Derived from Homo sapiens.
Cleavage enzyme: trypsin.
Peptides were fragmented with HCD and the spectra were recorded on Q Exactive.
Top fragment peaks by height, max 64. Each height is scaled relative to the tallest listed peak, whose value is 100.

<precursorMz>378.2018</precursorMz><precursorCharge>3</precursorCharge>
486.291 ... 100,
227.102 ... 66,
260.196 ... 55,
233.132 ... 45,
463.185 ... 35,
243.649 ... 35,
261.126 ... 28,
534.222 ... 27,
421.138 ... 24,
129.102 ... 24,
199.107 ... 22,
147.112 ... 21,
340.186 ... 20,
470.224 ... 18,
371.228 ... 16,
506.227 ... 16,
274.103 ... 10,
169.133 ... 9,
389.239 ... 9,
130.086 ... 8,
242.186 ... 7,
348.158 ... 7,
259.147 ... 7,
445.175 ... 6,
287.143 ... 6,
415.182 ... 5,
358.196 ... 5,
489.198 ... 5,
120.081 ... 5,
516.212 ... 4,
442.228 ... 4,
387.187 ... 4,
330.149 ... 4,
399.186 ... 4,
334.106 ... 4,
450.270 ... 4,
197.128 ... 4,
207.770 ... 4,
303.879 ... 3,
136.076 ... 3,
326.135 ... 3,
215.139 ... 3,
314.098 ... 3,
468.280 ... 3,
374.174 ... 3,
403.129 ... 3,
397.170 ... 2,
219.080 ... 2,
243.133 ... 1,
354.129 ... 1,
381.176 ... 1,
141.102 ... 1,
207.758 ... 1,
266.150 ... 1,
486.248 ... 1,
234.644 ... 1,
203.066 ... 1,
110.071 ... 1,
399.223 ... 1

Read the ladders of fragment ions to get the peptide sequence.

The precursor has m/z 378.2018 and charge 3+, which gives a neutral mass of 1131.584 Da.

y ladder, starting at 19.018 for water plus a proton, read from the C-terminus:
y1 147.112: +128.094 = K
y2 260.196: +113.084 = L/I
y3 389.239: +129.043 = E
y4 486.291: +97.052 = P
Between the last y ion and the whole peptide (MH+): 646.30 = an unresolved gap

b series read N-terminus first; origin at a proton (1.007):
b2 261.126: +260.119 = a gap consistent with L/I + M(+15.99), or P + Y
b3 348.158: +87.032 = S
b4 463.185: +115.027 = D
b5 534.222: +71.037 = A

b 534.222 plus y 486.291 differs from the neutral mass plus two protons by 113.09 = L/I

What the steps support is <gap 260.119>SDALPELK; they leave the rest open. Any L could be I.

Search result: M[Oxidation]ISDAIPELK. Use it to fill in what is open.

The gap of 260.119 is M[Oxidation]I, calculated 260.119.
Its calculated mass is 1131.585 Da, and the precursor gives 1131.584.

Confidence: very strong
Peak annotations: y4 = 486.291; int. PE = 227.102; y2 = 260.196; a2 = 233.132; b4 = 463.185; y4^2 = 243.649; b2 = 261.126; b5 = 534.222; y1-H2O = 129.102; int. PE-CO = 199.107; y1 = 147.112; int. IPE = 340.186; b5-CH4SO = 470.224; y3-H2O = 371.228; a5 = 506.227; int. SDA = 274.103; y3 = 389.239; y1-NH3 = 130.086; y2-H2O = 242.186; b3 = 348.158; b4-H2O = 445.175; b5-H2O = 516.212; int. ISDA = 387.187; b3-H2O = 330.149; b4-CH4SO = 399.186; b2-CH4SO = 197.128; int. EL-CO = 215.139; y4-H2O = 468.280; int. EL = 243.133; y4-H2O^2 = 234.644; int. SD = 203.066